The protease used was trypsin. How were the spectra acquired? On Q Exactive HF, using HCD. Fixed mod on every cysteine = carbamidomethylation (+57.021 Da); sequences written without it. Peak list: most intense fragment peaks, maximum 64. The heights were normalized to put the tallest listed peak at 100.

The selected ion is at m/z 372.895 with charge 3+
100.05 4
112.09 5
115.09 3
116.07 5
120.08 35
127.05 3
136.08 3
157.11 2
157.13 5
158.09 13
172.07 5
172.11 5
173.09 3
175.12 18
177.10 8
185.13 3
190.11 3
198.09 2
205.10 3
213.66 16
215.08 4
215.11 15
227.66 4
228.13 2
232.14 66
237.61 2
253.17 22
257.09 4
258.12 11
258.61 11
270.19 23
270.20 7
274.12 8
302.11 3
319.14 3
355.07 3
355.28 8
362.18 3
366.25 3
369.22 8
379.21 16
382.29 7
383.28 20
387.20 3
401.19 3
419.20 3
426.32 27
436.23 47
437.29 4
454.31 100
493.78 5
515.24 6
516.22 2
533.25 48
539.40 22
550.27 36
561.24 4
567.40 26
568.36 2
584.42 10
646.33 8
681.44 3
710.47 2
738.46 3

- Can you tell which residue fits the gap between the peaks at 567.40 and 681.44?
  Gap of 114.04 observed, consistent with residue mass 114.04 for asparagine (N).

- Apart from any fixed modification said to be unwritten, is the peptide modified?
  No modification to report.

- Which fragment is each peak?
  112.09 (R-NH3 immonium); 120.08 (F immonium); 157.11 (y1-H2O); 157.13 (int(IA-CO)); 158.09 (y1-NH3); 172.07 (int(NG)); 175.12 (y1); 177.10 (int(GF-CO)); 185.13 (int(IA)); 190.11 (y3 2+); 205.10 (int(GF)); 215.11 (y2-NH3); 227.66 (b4 2+); 228.13 (int(IN)); 232.14 (y2); 253.17 (b2-NH3); 270.19 (b2); 319.14 (int(NGF)); 355.28 (a3); 362.18 (y3-NH3); 366.25 (b3-NH3); 379.21 (y3); 383.28 (b3); 419.20 (y4-NH3); 426.32 (a4); 436.23 (y4); 437.29 (b4-NH3); 454.31 (b4); 493.78 (y9-NH3 2+); 533.25 (y5-NH3); 539.40 (a5); 550.27 (y5); 567.40 (b5); 646.33 (y6-NH3); 681.44 (b6); 710.47 (a7); 738.46 (b7)

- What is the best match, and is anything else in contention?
  IRIAINGFGR - 0.99

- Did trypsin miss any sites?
  1 (after R2).